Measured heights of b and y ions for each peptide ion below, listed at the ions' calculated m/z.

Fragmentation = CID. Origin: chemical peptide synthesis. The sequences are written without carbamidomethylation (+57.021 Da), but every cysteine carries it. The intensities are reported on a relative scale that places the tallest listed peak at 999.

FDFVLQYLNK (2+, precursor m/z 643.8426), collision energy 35
261.156 (190) (y2)
263.103 (140) (b2)
374.240 (100) (y3)
410.171 (330) (b3)
509.239 (310) (b4)
512.795 (150) (y8 2+)
537.303 (420) (y4)
622.324 (320) (b5)
665.362 (490) (y5)
750.382 (270) (b6)
778.446 (999) (y6)
877.514 (300) (y7)
913.445 (110) (b7)
1024.583 (330) (y8)
1026.530 (290) (b8)
1139.609 (30) (y9)
1140.572 (100) (b9)

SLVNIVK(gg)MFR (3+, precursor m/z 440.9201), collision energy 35
175.119 (10) (y1)
201.123 (130) (b2)
300.192 (10) (b3)
322.187 (40) (y2)
348.187 (210) (y4 2+)
397.721 (70) (y5 2+)
453.228 (90) (y3)
454.263 (40) (y6 2+)
511.284 (100) (y7 2+)
527.319 (50) (b5)
560.818 (999) (y8 2+)
617.360 (20) (y9 2+)
626.387 (30) (b6)
695.366 (70) (y4)
794.434 (20) (y5)

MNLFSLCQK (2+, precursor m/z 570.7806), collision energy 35
246.091 (430) (b2)
275.171 (30) (y2)
359.175 (440) (b3)
435.202 (270) (y3)
448.239 (70) (y7 2+)
505.260 (60) (y8 2+)
506.243 (200) (b4)
548.286 (220) (y4)
593.275 (40) (b5)
635.318 (889) (y5)
706.359 (70) (b6)
782.387 (999) (y6)
866.390 (20) (b7)
895.471 (609) (y7)
994.448 (40) (b8)
1009.514 (120) (y8)

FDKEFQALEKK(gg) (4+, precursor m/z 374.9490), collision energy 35
130.422 (20) (y2 3+)
173.436 (20) (y3 3+)
195.129 (20) (y2 2+)
211.131 (10) (y4 3+)
234.810 (120) (y5 3+)
259.650 (50) (y3 2+)
260.624 (50) (b4 2+)
261.156 (140) (y1)
263.103 (200) (b2)
277.496 (30) (y6 3+)
316.192 (160) (y4 2+)
326.519 (50) (y7 3+)
334.158 (110) (b5 2+)
351.711 (390) (y5 2+)
389.251 (170) (y2)
391.198 (50) (b3)
398.187 (330) (b6 2+)
412.231 (210) (y9 3+)
412.880 (390) (b10 3+)
415.740 (80) (y6 2+)
433.706 (190) (b7 2+)
450.574 (999) (y10 3+)
489.274 (80) (y7 2+)
490.248 (70) (b8 2+)
518.293 (290) (y3)
520.240 (100) (b4)
553.796 (30) (y8 2+)
554.769 (80) (b9 2+)
618.817 (180) (b10 2+)
631.377 (200) (y4)
667.309 (30) (b5)
702.414 (70) (y5)
795.367 (30) (b6)
866.404 (30) (b7)

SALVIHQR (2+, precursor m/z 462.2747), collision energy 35
159.076 (60) (b2)
175.119 (40) (y1)
272.160 (440) (b3)
277.164 (80) (y4 2+)
303.178 (230) (y2)
326.698 (200) (y5 2+)
371.229 (280) (b4)
375.219 (20) (b7 2+)
383.240 (759) (y6 2+)
418.759 (80) (y7 2+)
440.236 (609) (y3)
484.313 (70) (b5)
553.320 (999) (y4)
621.372 (130) (b6)
652.389 (450) (y5)
749.430 (40) (b7)
765.473 (100) (y6)

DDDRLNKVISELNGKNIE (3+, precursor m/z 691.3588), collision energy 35
261.145 (54) (y2)
346.088 (13) (b3)
375.187 (27) (y3)
429.209 (54) (b7 2+)
458.740 (13) (y8 2+)
478.743 (446) (b8 2+)
502.189 (54) (b4)
503.282 (54) (y4)
535.285 (243) (b9 2+)
558.798 (27) (y10 2+)
560.304 (351) (y5)
578.801 (40) (b10 2+)
615.273 (999) (b5)
643.323 (378) (b11 2+)
672.380 (40) (y12 2+)
674.347 (500) (y6)
699.865 (149) (b12 2+)
729.316 (257) (b6)
756.886 (243) (b13 2+)
785.944 (149) (y14 2+)
787.431 (283) (y7)
849.444 (972) (b15 2+)
857.411 (270) (b7)
863.994 (27) (y15 2+)
906.466 (513) (b16 2+)
916.473 (122) (y8)
921.508 (27) (y16 2+)
956.480 (95) (b8)
963.008 (959) (b17 2+)
979.021 (13) (y17 2+)
1003.505 (351) (y9)
1069.564 (81) (b9)
1116.589 (175) (y10)
1215.658 (27) (y11)
1285.638 (13) (b11)

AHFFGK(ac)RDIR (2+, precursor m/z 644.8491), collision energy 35
209.103 (10) (b2)
288.203 (549) (y2)
356.172 (20) (b3)
403.230 (20) (y3)
540.801 (20) (y8 2+)
609.331 (20) (y9 2+)
1001.495 (999) (b8)
1114.579 (30) (b9)

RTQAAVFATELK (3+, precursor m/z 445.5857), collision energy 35
129.582 (41) (b2 2+)
195.123 (102) (y3 2+)
229.130 (82) (b4 2+)
258.156 (41) (b2)
260.197 (143) (y2)
264.648 (285) (b5 2+)
281.166 (41) (y5 2+)
314.182 (652) (b6 2+)
354.700 (714) (y6 2+)
386.215 (82) (b3)
387.716 (408) (b7 2+)
389.239 (143) (y3)
404.234 (245) (y7 2+)
423.235 (367) (b8 2+)
439.753 (61) (y8 2+)
457.252 (163) (b4)
473.759 (102) (b9 2+)
475.271 (122) (y9 2+)
490.287 (245) (y4)
528.289 (489) (b5)
538.280 (102) (b10 2+)
539.301 (41) (y10 2+)
561.324 (591) (y5)
589.824 (204) (y11 2+)
594.822 (102) (b11 2+)
627.357 (999) (b6)
708.393 (489) (y6)
774.426 (41) (b7)
807.461 (122) (y7)

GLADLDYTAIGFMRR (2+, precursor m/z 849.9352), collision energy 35
476.263 (10) (y8 2+)
557.795 (999) (y9 2+)
615.308 (20) (y10 2+)
666.350 (30) (y5)
671.850 (270) (y11 2+)
729.364 (40) (y12 2+)
762.879 (40) (b14 2+)
764.882 (10) (y13 2+)
779.435 (10) (y6)
951.519 (10) (y8)
1114.583 (30) (y9)
1524.752 (30) (b14)

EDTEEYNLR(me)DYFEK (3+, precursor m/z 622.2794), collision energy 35
245.077 (20) (b2)
276.155 (10) (y2)
423.224 (30) (y3)
436.219 (80) (y6 2+)
475.167 (10) (b4)
492.761 (100) (y7 2+)
549.783 (400) (y8 2+)
586.287 (260) (y4)
604.210 (629) (b5)
631.314 (999) (y9 2+)
640.276 (20) (b10 2+)
695.836 (839) (y10 2+)
701.314 (70) (y5)
760.357 (350) (y11 2+)
810.881 (170) (y12 2+)
868.394 (20) (y13 2+)

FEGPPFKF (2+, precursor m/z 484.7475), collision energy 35
166.086 (450) (y1)
277.118 (450) (b2)
294.181 (70) (y2)
334.140 (80) (b3)
346.692 (20) (y6 2+)
402.208 (470) (b7 2+)
411.213 (40) (y7 2+)
431.193 (10) (b4)
441.250 (30) (y3)
528.245 (20) (b5)
538.302 (50) (y4)
635.355 (110) (y5)
675.314 (130) (b6)
692.377 (979) (y6)
803.409 (999) (b7)
821.419 (40) (y7)

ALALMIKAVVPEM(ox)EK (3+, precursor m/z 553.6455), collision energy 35
185.128 (30) (b2)
256.166 (30) (b3)
325.147 (390) (y5 2+)
369.250 (30) (b4)
371.238 (20) (b7 2+)
374.681 (90) (y6 2+)
406.757 (30) (b8 2+)
424.215 (20) (y7 2+)
456.291 (250) (b9 2+)
459.734 (10) (y8 2+)
500.290 (40) (b5)
505.825 (599) (b10 2+)
523.781 (30) (y9 2+)
580.323 (70) (y10 2+)
613.374 (120) (b6)
645.843 (160) (y11 2+)
649.286 (999) (y5)
702.385 (140) (y12 2+)
737.904 (759) (y13 2+)
741.469 (20) (b7)
748.355 (180) (y6)
812.506 (100) (b8)
911.575 (260) (b9)
918.460 (20) (y8)
1010.643 (130) (b10)

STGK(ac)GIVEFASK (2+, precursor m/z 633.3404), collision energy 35
189.087 (20) (b2)
234.145 (70) (y2)
305.182 (90) (y3)
416.214 (270) (b4)
452.250 (220) (y4)
473.235 (30) (b5)
510.790 (100) (y9 2+)
539.301 (579) (y10 2+)
581.293 (380) (y5)
586.320 (100) (b6)
589.824 (50) (y11 2+)
680.361 (629) (y6)
685.388 (80) (b7)
793.445 (150) (y7)
814.430 (90) (b8)
850.467 (999) (y8)
961.499 (70) (b9)
1020.572 (60) (y9)
1032.536 (90) (b10)
1077.594 (220) (y10)
1119.568 (40) (b11)

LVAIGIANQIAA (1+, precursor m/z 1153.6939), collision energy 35
454.302 (10) (b5)
567.386 (40) (b6)
587.315 (20) (y6)
638.424 (50) (b7)
752.466 (60) (b8)
757.420 (90) (y8)
870.504 (100) (y9)
880.525 (460) (b9)
941.541 (130) (y10)
993.609 (999) (b10)
1064.646 (480) (b11)